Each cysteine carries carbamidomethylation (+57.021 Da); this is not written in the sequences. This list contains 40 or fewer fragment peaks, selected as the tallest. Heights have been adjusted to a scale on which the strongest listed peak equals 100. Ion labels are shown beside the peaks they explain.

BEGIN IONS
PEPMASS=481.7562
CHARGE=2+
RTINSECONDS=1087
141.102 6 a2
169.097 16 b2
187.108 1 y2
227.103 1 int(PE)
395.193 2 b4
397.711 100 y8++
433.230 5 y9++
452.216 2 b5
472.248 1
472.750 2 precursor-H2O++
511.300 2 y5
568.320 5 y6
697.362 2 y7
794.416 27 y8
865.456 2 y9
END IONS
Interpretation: PAPEGPRAPA
Match probability: 0.99
Molecular formula: C42H67N13O13
Monoisotopic mass: 961.4981 Da
Backbone bonds with an ion: 6 of 9
Precursor neutral mass: 961.498 Da
Residues whose order the peaks leave open: P6-A8, P9-A10

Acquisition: Experimental condition: run type: standard. Method used for fragmentation: HCD. These are synthetic peptides, not a digest.